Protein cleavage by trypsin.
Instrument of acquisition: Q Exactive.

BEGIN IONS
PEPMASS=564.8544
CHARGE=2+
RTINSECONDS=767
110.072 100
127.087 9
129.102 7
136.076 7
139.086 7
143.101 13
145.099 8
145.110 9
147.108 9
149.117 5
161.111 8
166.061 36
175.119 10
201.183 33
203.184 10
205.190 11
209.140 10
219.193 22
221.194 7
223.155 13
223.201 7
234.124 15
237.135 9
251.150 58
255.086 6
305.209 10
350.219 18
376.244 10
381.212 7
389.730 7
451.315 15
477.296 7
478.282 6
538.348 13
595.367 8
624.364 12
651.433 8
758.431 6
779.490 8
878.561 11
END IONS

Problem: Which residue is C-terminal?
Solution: Lysine, i.e. K.

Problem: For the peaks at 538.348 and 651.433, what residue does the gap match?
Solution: Difference 113.085, in line with leucine or isoleucine (L/I) (residue mass 113.084).

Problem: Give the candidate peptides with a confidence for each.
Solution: LHNLISK(+304.21)
Certainty: 95%

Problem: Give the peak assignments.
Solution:
110.072  immonium H
251.150  b2
451.315  y1
538.348  y2
223.155  a2
878.561  y5
651.433  y3
478.282  b4